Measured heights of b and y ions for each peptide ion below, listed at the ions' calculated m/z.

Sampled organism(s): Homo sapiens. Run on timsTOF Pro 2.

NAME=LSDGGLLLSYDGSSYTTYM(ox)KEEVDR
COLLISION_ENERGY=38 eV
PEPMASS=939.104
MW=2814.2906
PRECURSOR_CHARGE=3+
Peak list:
316.150=22 [b3]
430.193=29 [b5]
518.257=26 [y4]
543.250=22 [y8^2]
543.277=100 [b6]
593.774=17 [y9^2]
647.299=18 [y5]
656.361=83 [b7]
769.445=46 [b8]
775.394=16 [y6]
841.372=34 [y14^2]
856.477=11 [b9]
898.886=45 [y15^2]
922.430=12 [y7]
980.417=23 [y16^2]
1019.541=12 [b10]
1023.933=58 [y17^2]
1080.475=39 [y18^2]
1085.493=7 [y8]
1134.568=16 [b11]
1137.018=20 [y19^2]
1186.541=21 [y9]
1193.560=20 [y20^2]
1250.581=16 [y22^2]
1287.589=17 [y10]
1321.097=14 [b24^2]
1351.610=21 [y24^2]
END

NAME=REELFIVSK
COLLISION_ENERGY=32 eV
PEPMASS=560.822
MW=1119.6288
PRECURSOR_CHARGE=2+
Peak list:
234.145=37 [y2]
333.213=64 [y3]
415.194=75 [b3]
528.278=66 [b4]
675.346=100 [b5]
706.450=23 [y6]
788.430=92 [b6]
887.499=42 [b7]
964.535=34 [y8]
974.531=41 [b8]
END

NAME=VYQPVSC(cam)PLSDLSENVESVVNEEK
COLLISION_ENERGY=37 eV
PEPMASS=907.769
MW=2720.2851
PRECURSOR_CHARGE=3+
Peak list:
276.155=47 [y2]
391.198=100 [b3]
405.198=42 [y3]
516.764=55 [y9^2]
519.241=28 [y4]
587.319=12 [b5]
618.309=73 [y5]
674.351=41 [b6]
717.378=40 [y6]
795.878=37 [y14^2]
804.410=46 [y7]
834.381=45 [b7]
895.936=48 [y16^2]
933.452=27 [y8]
944.463=51 [y17^2]
1024.478=13 [y18^2]
1032.521=46 [y9]
1146.564=32 [y10]
1166.055=30 [y21^2]
1246.577=29 [b11]
1359.661=17 [b12]
1362.638=34 [y12]
END

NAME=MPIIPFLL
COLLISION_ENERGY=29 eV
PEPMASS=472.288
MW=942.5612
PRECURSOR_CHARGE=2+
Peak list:
455.269=56 [b4]
552.321=38 [b5]
699.390=100 [b6]
715.475=22 [y6]
812.474=60 [b7]
END

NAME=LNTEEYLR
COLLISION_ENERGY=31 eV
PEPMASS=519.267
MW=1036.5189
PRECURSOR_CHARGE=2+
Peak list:
288.203=100 [y2]
451.266=65 [y3]
458.225=40 [b4]
580.309=43 [y4]
709.352=87 [y5]
810.399=57 [y6]
924.442=36 [y7]
END

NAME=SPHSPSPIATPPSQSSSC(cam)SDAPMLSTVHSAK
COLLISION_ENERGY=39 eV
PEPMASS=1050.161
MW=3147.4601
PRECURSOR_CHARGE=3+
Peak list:
409.183=49 [b4]
541.309=56 [y5]
642.357=59 [y6]
795.866=48 [y15^2]
803.405=95 [b8]
946.927=61 [y18^2]
975.489=61 [b10]
990.443=100 [y19^2]
1004.439=74 [b20^2]
1039.958=95 [b21^2]
1087.496=52 [y21^2]
1088.484=69 [b22^2]
1370.649=48 [y27^2]
END

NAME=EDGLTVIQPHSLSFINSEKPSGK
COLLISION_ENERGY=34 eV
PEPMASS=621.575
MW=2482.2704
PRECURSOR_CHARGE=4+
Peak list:
204.134=47 [y2]
302.098=19 [b3]
388.219=47 [y4]
480.261=29 [y9^2]
516.314=31 [y5]
615.298=33 [b6]
645.357=9 [y6]
653.854=54 [y12^2]
697.370=23 [y13^2]
732.389=100 [y7]
765.899=43 [y14^2]
814.426=72 [y15^2]
846.432=50 [y8]
878.455=24 [y16^2]
934.997=42 [y17^2]
959.516=30 [y9]
984.531=38 [y18^2]
1035.055=24 [y19^2]
1106.584=23 [y10]
1120.108=44 [y21^2]
1306.700=4 [y12]
END

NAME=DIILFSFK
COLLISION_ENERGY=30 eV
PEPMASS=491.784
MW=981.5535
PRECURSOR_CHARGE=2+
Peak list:
229.118=100 [b2]
342.202=40 [b3]
381.213=38 [y3]
528.282=61 [y4]
641.366=64 [y5]
754.450=66 [y6]
END

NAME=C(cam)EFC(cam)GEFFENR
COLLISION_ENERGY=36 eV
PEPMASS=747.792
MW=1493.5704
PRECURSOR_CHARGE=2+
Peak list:
290.081=56 [b2]
418.204=100 [y3]
437.149=39 [b3]
565.273=63 [y4]
597.180=50 [b4]
712.341=53 [y5]
841.384=24 [y6]
898.405=61 [y7]
1058.436=40 [y8]
1077.380=56 [b8]
END

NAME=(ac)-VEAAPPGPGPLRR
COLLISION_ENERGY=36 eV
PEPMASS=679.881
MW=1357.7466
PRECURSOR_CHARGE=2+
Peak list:
271.129=44 [b2]
342.166=92 [b3]
413.203=61 [b4]
598.378=47 [y5]
752.453=37 [y7]
818.404=24 [b9]
849.505=33 [y8]
946.558=100 [y9]
1028.541=16 [b11]
1088.632=27 [y11]
END

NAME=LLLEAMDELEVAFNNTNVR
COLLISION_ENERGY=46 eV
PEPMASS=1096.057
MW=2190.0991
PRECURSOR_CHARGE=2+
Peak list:
469.302=51 [b4]
489.278=8 [y4]
540.339=87 [b5]
603.321=54 [y5]
671.380=56 [b6]
717.364=99 [y6]
786.407=60 [b7]
864.432=55 [y7]
915.449=74 [b8]
935.469=84 [y8]
1028.533=51 [b9]
1034.538=62 [y9]
1157.576=69 [b10]
1163.580=73 [y10]
1327.681=100 [b12]
1520.734=63 [y13]
END

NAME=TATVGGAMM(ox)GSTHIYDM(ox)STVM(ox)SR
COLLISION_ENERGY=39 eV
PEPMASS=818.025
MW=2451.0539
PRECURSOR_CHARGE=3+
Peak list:
430.230=90 [b5]
558.288=84 [b7]
696.334=71 [y6]
843.370=62 [y7]
983.412=66 [y17^2]
1040.434=88 [y19^2]
1089.968=100 [y20^2]
1121.460=49 [y9]
1234.544=65 [y10]
END